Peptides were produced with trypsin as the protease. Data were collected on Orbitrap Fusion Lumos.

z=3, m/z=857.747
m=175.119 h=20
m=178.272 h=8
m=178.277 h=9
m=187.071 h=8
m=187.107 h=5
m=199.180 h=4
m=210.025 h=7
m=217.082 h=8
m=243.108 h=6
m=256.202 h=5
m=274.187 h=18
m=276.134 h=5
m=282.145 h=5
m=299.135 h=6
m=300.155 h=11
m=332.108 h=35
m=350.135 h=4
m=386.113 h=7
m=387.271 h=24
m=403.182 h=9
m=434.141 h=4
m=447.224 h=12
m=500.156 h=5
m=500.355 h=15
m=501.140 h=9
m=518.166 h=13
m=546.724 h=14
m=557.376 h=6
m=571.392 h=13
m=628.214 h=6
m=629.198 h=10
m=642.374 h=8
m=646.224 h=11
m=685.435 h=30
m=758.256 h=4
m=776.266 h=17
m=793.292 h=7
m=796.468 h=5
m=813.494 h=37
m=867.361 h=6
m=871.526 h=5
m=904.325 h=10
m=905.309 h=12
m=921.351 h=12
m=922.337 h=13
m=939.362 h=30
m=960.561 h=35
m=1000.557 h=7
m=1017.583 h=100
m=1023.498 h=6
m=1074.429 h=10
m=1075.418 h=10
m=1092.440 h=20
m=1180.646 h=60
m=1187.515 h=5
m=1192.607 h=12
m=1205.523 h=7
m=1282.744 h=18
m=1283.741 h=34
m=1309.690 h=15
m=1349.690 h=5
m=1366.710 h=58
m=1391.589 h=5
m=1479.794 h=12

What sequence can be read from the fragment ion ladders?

The precursor sits at m/z 857.747 with charge 3+, so the neutral mass is 2570.219 Da.

With water plus a proton (19.018) as the starting point, the y ladder from the C-terminus reads:
y1 175.119: +156.101 = R
y2 274.187: +99.068 = V
y3 387.271: +113.084 = L/I
y4 500.355: +113.084 = L/I
y5 571.392: +71.037 = A
y6 685.435: +114.043 = N
y7 813.494: +128.059 = Q
y8 960.561: +147.067 = F
y9 1017.583: +57.022 = G
y10 1180.646: +163.063 = Y
y11 1309.690: +129.044 = E
y12 1366.710: +57.020 = G
y13 1479.794: +113.084 = L/I
From the end of the y ladder to the whole peptide (MH+): 1091.43 = a gap, left open

The b-ion series, read from the N-terminus, with a start of 1.007 (one proton):
b2 243.108: +242.101 = possibly N + Q (order not shown)
b4 518.166: +275.058 = possibly C(+57.02) + D (order not shown)
b5 646.224: +128.058 = Q
b6 793.292: +147.068 = F
b7 922.337: +129.045 = E
b? 1092.440: +170.103 = possibly A + V, or G + L/I (order not shown)
b? 1205.523: +113.083 = L/I
b? 1391.589: +186.066 = possibly W, or A + D, or E + G (order not shown)

Sequence with mass gaps: [gap 242.101][gap 275.058]QFE[gap 170.103]LGEYGFQNALLVR. Read L as L or I.

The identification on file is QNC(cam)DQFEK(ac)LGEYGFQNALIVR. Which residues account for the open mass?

QN accounts for the 242.101 gap (calc. 242.102).
C(cam)D accounts for the 275.058 gap (calc. 275.058).
K(ac) accounts for the 170.103 gap (calc. 170.106).
Its calculated mass is 2570.222 Da, and the precursor gives 2570.219.

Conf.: 0.90
Assigned peaks:
175.119,y1
274.187,y2
387.271,y3
500.355,y4
571.392,y5
685.435,y6
813.494,y7
960.561,y8
1017.583,y9
1180.646,y10
1309.690,y11
1366.710,y12
1479.794,y13
243.108,b2
518.166,b4
646.224,b5
793.292,b6
922.337,b7
1092.440,b8
546.724,b8++
1205.523,b9
1391.589,b11
796.468,y7-NH3
1000.557,y9-NH3
1349.690,y12-NH3
386.113,b3-NH3
500.156,b4-H2O
501.140,b4-NH3
628.214,b5-H2O
629.198,b5-NH3
776.266,b6-NH3
904.325,b7-H2O
905.309,b7-NH3
1074.429,b8-H2O
1075.418,b8-NH3
1187.515,b9-H2O
187.071,internal GE
276.134,internal QF
282.145,internal EK(ac)-H2O
300.155,internal EK(ac)
350.135,internal GEY
447.224,internal FEK(ac)